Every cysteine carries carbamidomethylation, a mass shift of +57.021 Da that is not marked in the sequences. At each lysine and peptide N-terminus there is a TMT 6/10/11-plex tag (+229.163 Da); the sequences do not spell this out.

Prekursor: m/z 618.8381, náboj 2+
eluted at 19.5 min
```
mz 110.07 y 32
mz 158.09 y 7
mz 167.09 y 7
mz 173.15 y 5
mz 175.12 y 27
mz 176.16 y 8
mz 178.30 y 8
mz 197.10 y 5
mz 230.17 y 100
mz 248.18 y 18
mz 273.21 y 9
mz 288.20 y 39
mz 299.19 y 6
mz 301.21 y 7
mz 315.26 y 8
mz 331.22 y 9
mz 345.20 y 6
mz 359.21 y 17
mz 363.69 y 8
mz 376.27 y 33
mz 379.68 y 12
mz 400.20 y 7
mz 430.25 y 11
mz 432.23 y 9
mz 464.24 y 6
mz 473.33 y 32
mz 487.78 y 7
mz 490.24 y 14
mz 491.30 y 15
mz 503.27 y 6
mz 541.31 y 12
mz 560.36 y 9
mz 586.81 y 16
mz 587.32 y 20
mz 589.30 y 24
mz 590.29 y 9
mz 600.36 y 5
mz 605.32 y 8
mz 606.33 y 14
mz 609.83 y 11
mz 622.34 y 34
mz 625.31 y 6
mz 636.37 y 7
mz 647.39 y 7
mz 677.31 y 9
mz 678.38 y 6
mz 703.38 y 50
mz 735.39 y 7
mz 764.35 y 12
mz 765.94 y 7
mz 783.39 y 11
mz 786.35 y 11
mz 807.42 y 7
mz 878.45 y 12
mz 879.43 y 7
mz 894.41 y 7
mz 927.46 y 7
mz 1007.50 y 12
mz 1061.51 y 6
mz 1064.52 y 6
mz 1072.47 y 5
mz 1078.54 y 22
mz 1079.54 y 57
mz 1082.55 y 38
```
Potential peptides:
#1 EACSSPK: 99%
Molecular formula: C46[13C]8H91N11[15N]2O17S
Calculated monoisotopic mass: 1235.6586 Da
Intensity explained: 28%
Bonds covered: 6 of 6
Species: Mus musculus
Order taken from the database: none
Peak assignments:
```
mz 110.07 y 32 ion ?
mz 158.09 y 7 ion ?
mz 167.09 y 7 ion ?
mz 173.15 y 5 ion ?
mz 175.12 y 27 ion ?
mz 176.16 y 8 ion ?
mz 178.30 y 8 ion ?
mz 197.10 y 5 ion ?
mz 230.17 y 100 ion intact tag
mz 248.18 y 18 ion ?
mz 273.21 y 9 ion ?
mz 288.20 y 39 ion ?
mz 299.19 y 6 ion ?
mz 301.21 y 7 ion ?
mz 315.26 y 8 ion ?
mz 331.22 y 9 ion a1
mz 345.20 y 6 ion ?
mz 359.21 y 17 ion b1
mz 363.69 y 8 ion ?
mz 376.27 y 33 ion y1
mz 379.68 y 12 ion ?
mz 400.20 y 7 ion ?
mz 430.25 y 11 ion b2
mz 432.23 y 9 ion ?
mz 464.24 y 6 ion ?
mz 473.33 y 32 ion y2
mz 487.78 y 7 ion ?
mz 490.24 y 14 ion ?
mz 491.30 y 15 ion ?
mz 503.27 y 6 ion ?
mz 541.31 y 12 ion ?
mz 560.36 y 9 ion y3
mz 586.81 y 16 ion ?
mz 587.32 y 20 ion ?
mz 589.30 y 24 ion ?
mz 590.29 y 9 ion ?
mz 600.36 y 5 ion ?
mz 605.32 y 8 ion ?
mz 606.33 y 14 ion ?
mz 609.83 y 11 ion parent-18^2
mz 622.34 y 34 ion ?
mz 625.31 y 6 ion ?
mz 636.37 y 7 ion ?
mz 647.39 y 7 ion y4
mz 677.31 y 9 ion b4
mz 678.38 y 6 ion ?
mz 703.38 y 50 ion ?
mz 735.39 y 7 ion ?
mz 764.35 y 12 ion b5
mz 765.94 y 7 ion ?
mz 783.39 y 11 ion ?
mz 786.35 y 11 ion ?
mz 807.42 y 7 ion y5
mz 878.45 y 12 ion y6
mz 879.43 y 7 ion ?
mz 894.41 y 7 ion ?
mz 927.46 y 7 ion ?
mz 1007.50 y 12 ion ?
mz 1061.51 y 6 ion ?
mz 1064.52 y 6 ion ?
mz 1072.47 y 5 ion ?
mz 1078.54 y 22 ion ?
mz 1079.54 y 57 ion ?
mz 1082.55 y 38 ion ?
```

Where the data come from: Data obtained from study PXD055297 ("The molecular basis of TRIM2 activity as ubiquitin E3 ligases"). The study covers Homo sapiens and Mus musculus. The sample: method: TMT isobaric labelling, high pH reversed-phase fractionation, nanoLC-MS/MS DDA; fraction: fraction 7. The peptides come from proteins digested with trypsin. Fragmented using HCD.